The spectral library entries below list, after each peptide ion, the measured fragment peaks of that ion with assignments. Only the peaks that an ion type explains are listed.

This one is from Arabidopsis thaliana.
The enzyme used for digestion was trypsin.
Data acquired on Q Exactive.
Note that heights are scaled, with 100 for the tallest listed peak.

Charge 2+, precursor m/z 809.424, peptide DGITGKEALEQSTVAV
  1014.516 : 100 b10
  1312.642 : 74 b13-18
  885.471 : 66 b9
  571.793 : 45 b11(2+)
  772.387 : 40 b8
  1142.578 : 32 b11
  507.763 : 32 b10(2+)
  606.302 : 30 b12-18(2+)
  656.829 : 26 b13-18(2+)
  387.192 : 22 b4
  615.299 : 13 b12(2+)
  701.357 : 11 b7
  1330.660 : 11 b13
  1229.609 : 10 b12
  996.495 : 8 b10-18
  706.366 : 7 b14-18(2+)
Assignment confidence: near certain

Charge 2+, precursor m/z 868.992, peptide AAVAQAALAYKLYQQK
  1296.733 : 100 y11
  1225.695 : 75 y10
  1041.580 : 74 y8
  970.536 : 40 y7
  748.429 : 32 y13(2+)
  1154.656 : 31 y9
  566.301 : 22 y4
  512.278 : 20 b6
  441.247 : 19 b5
  679.380 : 19 y5
Assignment confidence: near certain